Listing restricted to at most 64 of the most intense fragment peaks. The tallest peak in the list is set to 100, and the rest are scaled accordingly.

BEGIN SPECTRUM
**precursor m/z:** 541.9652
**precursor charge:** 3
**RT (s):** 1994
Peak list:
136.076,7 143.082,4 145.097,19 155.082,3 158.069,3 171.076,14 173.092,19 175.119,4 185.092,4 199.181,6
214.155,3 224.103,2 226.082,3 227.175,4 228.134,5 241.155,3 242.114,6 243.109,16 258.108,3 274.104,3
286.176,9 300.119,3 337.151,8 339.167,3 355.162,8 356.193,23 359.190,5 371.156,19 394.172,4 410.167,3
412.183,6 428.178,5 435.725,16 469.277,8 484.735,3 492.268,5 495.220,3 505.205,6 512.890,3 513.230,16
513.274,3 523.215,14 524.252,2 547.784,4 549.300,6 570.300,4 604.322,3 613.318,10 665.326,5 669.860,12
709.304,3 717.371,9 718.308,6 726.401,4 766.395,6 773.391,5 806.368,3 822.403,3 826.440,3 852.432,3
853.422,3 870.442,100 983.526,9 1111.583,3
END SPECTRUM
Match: TAILNQIPSHSSSIR
Posterior probability: 99%
Calculated monoisotopic mass: 1622.8740 Da; Bonds covered: 9 of 14; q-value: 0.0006; Organism: Homo sapiens; Residues whose order the peaks leave open: T1-A2, S9-H10, S11-I14
Identified fragments: 870.442 y8 | 356.193 LNQ internal | 145.097 a2 | 173.092 b2 | 243.109 NQ internal | 435.725 y8++ | 669.860 y12++ | 613.318 y11++ | 286.176 b3 | 983.526 y9 | 469.277 ILNQ internal | 199.181 IL-CO internal | 549.300 y5 | 773.391 y7 | 492.268 y9++ | 228.134 LN internal | 185.092 PS internal | 726.401 y13++ | 175.119 y1 | 547.784 y10-NH3++ | 227.175 IL internal | 852.432 y8-H2O | 155.082 b2-H2O | 853.422 y8-NH3 | 1111.583 y10

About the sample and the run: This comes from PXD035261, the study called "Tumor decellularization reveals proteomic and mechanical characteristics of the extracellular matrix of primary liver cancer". This one is from Homo sapiens. Digestion protease: trypsin. Precursors were fragmented using HCD; instrument: Orbitrap Fusion Lumos.